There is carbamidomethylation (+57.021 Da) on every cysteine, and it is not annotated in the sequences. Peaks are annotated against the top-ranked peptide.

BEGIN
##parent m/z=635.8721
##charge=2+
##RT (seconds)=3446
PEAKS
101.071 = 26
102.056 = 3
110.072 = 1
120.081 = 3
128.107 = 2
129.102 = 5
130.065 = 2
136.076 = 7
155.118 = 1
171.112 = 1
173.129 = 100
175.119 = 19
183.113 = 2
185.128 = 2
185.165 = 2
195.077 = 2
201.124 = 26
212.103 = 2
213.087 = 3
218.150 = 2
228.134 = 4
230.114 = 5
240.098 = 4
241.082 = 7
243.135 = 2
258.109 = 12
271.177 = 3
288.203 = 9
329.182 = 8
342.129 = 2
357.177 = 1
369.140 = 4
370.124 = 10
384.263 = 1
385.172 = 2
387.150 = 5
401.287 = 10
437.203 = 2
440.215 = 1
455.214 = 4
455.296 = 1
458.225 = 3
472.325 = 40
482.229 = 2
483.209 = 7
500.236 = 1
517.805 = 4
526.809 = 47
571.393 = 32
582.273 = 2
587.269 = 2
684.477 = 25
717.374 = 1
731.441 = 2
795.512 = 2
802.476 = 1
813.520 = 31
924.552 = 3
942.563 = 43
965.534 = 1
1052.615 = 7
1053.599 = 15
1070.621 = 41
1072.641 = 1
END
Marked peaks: y1 +R = 175.119, y2 +L = 288.203, y3 +L = 401.287, y4 +A = 472.325, y5 +V = 571.393, y6 +L = 684.477, y7 +E = 813.520, y8 +E = 942.563, y9 +Q = 1070.621, b2 +TV = 201.124, b3 +Q = 329.182, b4 +E = 458.225, b5 +E = 587.269, y2-NH3 = 271.177, y3-NH3 = 384.263, y4-NH3 = 455.296, y7-H2O = 795.512, y8-H2O = 924.552, y9-H2O = 1052.615, y9-NH3 = 1053.599, y9-H2O++ = 526.809, b2-H2O = 183.113, b4-H2O = 440.215, b9-H2O = 965.534, a2 = 173.129, internal VA = 171.112, internal AL = 185.128, internal VQ = 228.134, internal QE-CO = 230.114, internal QE-H2O = 240.098, internal EL = 243.135, internal QE = 258.109, internal VQE = 357.177, internal QEE-H2O = 369.140, internal QEE = 387.150, internal QEEL = 500.236, imm. Q = 101.071, imm. E = 102.056
Best candidate: TVQEELVALLR
Certainty: confident, 99%
Mods: none
Molecular formula: C56H99N15O18
Calculated mass: 1269.7293 Da
Intensity explained: 87%
From protein: NDP-hexose 3-C-methyltransferase protein (FRAAL6253, Q0RCE9)

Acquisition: Species of origin: Frankia alni ACN14a. Sample conditions: strain: ACN14a. The digesting enzyme was trypsin. The instrument in this experiment was Q Exactive.